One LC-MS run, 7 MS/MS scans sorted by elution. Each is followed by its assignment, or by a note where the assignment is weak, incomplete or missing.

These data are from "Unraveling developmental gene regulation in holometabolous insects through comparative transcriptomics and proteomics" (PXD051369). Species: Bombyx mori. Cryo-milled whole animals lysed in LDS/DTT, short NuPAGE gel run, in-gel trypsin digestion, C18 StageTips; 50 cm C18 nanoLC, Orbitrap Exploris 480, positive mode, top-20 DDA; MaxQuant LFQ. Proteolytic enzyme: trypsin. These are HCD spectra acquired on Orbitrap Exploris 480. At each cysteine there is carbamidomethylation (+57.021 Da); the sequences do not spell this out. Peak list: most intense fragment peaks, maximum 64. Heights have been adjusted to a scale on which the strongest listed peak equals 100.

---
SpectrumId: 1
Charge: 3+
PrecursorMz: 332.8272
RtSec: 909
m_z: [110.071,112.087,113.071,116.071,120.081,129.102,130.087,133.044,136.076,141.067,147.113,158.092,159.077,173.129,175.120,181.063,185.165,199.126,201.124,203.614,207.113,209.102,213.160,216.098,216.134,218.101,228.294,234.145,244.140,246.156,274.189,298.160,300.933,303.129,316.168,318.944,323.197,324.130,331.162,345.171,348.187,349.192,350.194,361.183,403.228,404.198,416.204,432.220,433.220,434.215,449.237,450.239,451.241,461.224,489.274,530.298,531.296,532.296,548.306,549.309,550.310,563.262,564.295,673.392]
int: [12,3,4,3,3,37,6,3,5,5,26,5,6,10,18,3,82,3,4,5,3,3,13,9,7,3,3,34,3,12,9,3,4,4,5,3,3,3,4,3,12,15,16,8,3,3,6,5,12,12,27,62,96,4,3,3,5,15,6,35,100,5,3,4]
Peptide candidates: unknown
Observed mass: 995.460 Da

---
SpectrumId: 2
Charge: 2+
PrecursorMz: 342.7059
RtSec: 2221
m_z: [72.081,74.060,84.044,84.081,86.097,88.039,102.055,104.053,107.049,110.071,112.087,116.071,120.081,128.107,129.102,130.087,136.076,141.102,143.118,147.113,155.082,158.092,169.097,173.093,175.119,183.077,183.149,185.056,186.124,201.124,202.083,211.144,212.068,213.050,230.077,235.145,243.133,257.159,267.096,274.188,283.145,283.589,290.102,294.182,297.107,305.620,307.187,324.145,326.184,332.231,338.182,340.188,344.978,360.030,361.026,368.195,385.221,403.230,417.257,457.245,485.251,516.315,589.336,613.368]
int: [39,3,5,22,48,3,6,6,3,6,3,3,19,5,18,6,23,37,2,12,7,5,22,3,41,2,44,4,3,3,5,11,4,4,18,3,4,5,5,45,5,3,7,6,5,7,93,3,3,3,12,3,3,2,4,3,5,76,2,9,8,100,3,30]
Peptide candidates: unassigned
Observed mass: 683.397 Da

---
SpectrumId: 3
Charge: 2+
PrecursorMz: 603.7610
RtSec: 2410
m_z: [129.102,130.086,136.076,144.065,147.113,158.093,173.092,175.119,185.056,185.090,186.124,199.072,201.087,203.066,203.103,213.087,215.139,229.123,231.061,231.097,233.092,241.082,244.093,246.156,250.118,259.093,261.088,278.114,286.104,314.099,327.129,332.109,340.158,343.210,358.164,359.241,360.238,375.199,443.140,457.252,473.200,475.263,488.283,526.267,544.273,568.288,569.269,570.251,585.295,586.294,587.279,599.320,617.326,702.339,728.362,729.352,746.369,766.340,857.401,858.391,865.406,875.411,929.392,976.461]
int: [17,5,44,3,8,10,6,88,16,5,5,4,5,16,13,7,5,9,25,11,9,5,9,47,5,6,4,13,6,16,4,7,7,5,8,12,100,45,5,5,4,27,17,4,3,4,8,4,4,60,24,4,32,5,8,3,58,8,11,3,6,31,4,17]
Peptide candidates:
1. DDTEEEELAR (firm)
Observed mass: 1205.507 Da
What each peak is:
175.119 y1
246.156 y2
359.241 y3
488.283 y4
617.326 y5
746.369 y6
875.411 y7
976.461 y8
231.061 b2
332.109 b3
158.093 y1-NH3
599.320 y5-H2O
728.362 y6-H2O
857.401 y7-H2O
858.391 y7-NH3
314.099 b3-H2O
443.140 b4-H2O
203.066 a2
203.103 TE-CO internal
213.087 TE-H2O internal
231.097 TE internal
241.082 EE-H2O internal
259.093 EE internal

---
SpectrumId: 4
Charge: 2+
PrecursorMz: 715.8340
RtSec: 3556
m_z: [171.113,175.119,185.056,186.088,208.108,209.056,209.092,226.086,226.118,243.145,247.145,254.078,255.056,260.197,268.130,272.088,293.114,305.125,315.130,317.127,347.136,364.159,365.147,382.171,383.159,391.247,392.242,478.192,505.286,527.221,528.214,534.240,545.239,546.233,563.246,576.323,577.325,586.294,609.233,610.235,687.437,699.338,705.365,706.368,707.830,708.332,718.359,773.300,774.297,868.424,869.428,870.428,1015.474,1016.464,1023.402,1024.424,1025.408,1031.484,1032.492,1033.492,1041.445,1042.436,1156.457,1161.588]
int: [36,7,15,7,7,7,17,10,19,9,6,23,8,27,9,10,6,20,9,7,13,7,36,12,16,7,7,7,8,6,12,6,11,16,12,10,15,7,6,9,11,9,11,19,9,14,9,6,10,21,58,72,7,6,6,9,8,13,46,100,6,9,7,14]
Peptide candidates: none found
Observed mass: 1429.653 Da

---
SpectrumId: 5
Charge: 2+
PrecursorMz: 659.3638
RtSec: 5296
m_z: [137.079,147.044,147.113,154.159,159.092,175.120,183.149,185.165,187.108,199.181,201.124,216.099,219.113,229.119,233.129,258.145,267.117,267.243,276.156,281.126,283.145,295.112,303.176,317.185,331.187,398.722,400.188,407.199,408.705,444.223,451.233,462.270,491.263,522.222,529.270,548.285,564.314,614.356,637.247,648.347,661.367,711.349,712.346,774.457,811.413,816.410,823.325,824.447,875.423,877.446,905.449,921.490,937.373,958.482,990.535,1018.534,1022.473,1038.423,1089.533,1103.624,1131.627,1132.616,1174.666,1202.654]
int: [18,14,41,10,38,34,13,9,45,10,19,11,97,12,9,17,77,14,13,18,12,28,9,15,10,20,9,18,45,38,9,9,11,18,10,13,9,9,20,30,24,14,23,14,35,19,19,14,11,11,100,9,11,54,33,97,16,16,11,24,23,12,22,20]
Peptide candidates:
1. RLEGNYTALLAP (tentative)
Observed mass: 1316.713 Da
What each peak is:
187.108 y2
905.449 b8
1018.534 b9
1131.627 b10
1202.654 b11
408.705 b7-H2O^2
444.223 b8-H2O^2
990.535 a9
1103.624 a10
1174.666 a11

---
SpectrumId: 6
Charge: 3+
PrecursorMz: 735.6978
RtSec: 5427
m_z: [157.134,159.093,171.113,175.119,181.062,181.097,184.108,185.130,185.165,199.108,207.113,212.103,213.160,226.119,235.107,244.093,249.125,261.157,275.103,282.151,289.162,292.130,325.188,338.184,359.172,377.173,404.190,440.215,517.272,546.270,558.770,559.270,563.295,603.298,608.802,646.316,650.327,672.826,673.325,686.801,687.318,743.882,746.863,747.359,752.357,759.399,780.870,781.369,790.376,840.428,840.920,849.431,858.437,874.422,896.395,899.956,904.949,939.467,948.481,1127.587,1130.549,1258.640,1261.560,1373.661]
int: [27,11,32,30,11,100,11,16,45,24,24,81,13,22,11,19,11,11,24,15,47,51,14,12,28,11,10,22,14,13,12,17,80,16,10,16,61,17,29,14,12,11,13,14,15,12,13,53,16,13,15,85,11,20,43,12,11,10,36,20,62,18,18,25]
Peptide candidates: unidentified
Observed mass: 2204.072 Da

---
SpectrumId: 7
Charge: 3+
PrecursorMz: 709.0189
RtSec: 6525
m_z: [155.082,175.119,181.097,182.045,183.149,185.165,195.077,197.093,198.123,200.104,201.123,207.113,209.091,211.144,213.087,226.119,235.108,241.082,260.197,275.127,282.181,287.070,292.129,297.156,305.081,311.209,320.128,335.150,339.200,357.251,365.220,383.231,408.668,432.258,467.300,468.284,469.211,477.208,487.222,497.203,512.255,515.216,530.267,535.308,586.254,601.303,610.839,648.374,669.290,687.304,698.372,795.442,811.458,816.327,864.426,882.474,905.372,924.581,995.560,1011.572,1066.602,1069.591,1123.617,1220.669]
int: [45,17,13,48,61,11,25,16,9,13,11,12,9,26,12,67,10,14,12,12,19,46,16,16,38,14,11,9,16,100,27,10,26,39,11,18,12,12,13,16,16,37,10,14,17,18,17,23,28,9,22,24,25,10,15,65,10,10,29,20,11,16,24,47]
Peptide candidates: no peptide assigned
Observed mass: 2124.035 Da